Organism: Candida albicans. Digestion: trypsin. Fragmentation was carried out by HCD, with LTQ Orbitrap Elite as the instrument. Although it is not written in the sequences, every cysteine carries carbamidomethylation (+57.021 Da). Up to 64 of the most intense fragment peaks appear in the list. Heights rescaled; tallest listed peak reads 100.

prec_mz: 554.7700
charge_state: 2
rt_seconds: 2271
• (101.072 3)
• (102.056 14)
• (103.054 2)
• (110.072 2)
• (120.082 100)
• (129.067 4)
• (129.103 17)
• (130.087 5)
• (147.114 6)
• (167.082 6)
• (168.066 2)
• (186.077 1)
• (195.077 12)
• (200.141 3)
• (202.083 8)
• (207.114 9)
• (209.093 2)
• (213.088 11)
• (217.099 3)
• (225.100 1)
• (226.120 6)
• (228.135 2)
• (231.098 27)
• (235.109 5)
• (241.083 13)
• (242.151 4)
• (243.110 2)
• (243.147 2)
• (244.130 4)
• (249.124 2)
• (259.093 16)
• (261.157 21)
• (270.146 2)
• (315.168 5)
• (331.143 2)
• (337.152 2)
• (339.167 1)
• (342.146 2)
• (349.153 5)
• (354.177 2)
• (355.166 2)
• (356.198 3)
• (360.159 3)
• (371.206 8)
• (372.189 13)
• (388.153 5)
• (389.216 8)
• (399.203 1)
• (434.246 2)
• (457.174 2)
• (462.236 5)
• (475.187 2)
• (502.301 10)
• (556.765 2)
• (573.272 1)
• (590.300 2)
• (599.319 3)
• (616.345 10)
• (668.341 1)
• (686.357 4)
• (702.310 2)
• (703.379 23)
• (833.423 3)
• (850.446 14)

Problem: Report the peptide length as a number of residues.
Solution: Length: 9 residues.

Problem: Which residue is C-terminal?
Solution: K = lysine.

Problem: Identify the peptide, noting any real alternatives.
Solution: EEFSNLQNK
Estimated probability: 99%

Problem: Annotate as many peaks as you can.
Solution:
147.11,y1
261.16,y2
389.22,y3
502.30,y4
616.35,y5
703.38,y6
850.45,y7
259.09,b2
129.10,y1-H2O
130.09,y1-NH3
243.15,y2-H2O
244.13,y2-NH3
371.21,y3-H2O
372.19,y3-NH3
599.32,y5-NH3
686.36,y6-NH3
833.42,y7-NH3
241.08,b2-H2O
388.15,b3-H2O
475.19,b4-H2O
702.31,b6-H2O
102.06,a1
231.10,a2
200.14,internal NL-CO
202.08,internal SN
207.11,internal FS-CO
217.10,internal FS-H2O
228.14,internal NL
235.11,internal FS
242.15,internal LQ
243.11,internal QN
315.17,internal SNL
331.14,internal FSN-H2O
349.15,internal FSN
462.24,internal FSNL
101.07,Imm-Q
120.08,Imm-F

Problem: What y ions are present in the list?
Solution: y1, y2, y3, y4, y5, y6 and y7.